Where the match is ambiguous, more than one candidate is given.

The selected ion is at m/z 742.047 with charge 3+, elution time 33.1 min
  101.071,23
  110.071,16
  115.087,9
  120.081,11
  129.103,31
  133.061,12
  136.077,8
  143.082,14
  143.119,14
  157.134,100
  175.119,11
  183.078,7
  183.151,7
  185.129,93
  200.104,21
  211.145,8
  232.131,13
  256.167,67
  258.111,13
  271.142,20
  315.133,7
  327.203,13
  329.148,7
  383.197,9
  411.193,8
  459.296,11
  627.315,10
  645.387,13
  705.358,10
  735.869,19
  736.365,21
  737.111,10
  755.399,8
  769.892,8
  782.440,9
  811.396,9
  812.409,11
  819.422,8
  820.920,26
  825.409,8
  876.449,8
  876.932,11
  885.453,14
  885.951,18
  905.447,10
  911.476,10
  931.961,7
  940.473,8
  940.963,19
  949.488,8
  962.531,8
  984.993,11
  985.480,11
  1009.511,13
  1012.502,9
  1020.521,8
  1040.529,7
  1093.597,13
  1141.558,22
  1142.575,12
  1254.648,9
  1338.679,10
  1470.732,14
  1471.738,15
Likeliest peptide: ALAAQEGISELTEEHWKVVN 99%
PTMs: none
Elemental formula: C98H154N26O33
Protein: tRNA 2-thiouridine synthesizing protein E (SAMN02745219_00880, A0A1M6DA88)
Protein positions: 32-51
Neutral mass: 2223.119 Da
Ion assignments:
  101.071,23 (immonium Q)
  110.071,16 (immonium H)
  115.087,9 (int(AA-CO))
  120.081,11 (none)
  129.103,31 (none)
  133.061,12 (y1)
  136.077,8 (none)
  143.082,14 (int(AA))
  143.119,14 (none)
  157.134,100 (a2)
  175.119,11 (none)
  183.078,7 (none)
  183.151,7 (none)
  185.129,93 (b2)
  200.104,21 (int(AQ))
  211.145,8 (none)
  232.131,13 (y2)
  256.167,67 (b3)
  258.111,13 (int(QE))
  271.142,20 (int(AAQ))
  315.133,7 (int(QEG))
  327.203,13 (b4)
  329.148,7 (int(AQE))
  383.197,9 (none)
  411.193,8 (none)
  459.296,11 (y4)
  627.315,10 (none)
  645.387,13 (y5)
  705.358,10 (none)
  735.869,19 (y12++)
  736.365,21 (parent-NH3+++)
  737.111,10 (none)
  755.399,8 (none)
  769.892,8 (none)
  782.440,9 (y6)
  811.396,9 (none)
  812.409,11 (y14-NH3++)
  819.422,8 (none)
  820.920,26 (y14++)
  825.409,8 (none)
  876.449,8 (y15-H2O++)
  876.932,11 (y15-NH3++)
  885.453,14 (y15++)
  885.951,18 (y15++ M+1)
  905.447,10 (none)
  911.476,10 (y7)
  931.961,7 (none)
  940.473,8 (y16-H2O++)
  940.963,19 (y16-NH3++)
  949.488,8 (y16++)
  962.531,8 (none)
  984.993,11 (y17++)
  985.480,11 (none)
  1009.511,13 (none)
  1012.502,9 (none)
  1020.521,8 (y18++)
  1040.529,7 (y8)
  1093.597,13 (none)
  1141.558,22 (y9)
  1142.575,12 (none)
  1254.648,9 (y10)
  1338.679,10 (none)
  1470.732,14 (y12)
  1471.738,15 (y12 M+1)

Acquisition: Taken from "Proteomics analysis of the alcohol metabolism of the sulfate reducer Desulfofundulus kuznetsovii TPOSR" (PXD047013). Organism(s): Desulfofundulus sp. TPOSR. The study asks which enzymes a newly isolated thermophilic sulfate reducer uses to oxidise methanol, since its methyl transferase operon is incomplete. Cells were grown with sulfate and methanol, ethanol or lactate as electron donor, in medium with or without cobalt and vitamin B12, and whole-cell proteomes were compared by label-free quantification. The sample: strain: TPOSR (DSM 110707); genome: GCF_011393055.1; material: cells; treatment: lactate (20 mM) as electron donor; time: mid-exponential phase. Cleaved with trypsin. Spectra were acquired by HCD fragmentation; the instrument was Orbitrap Exploris 480.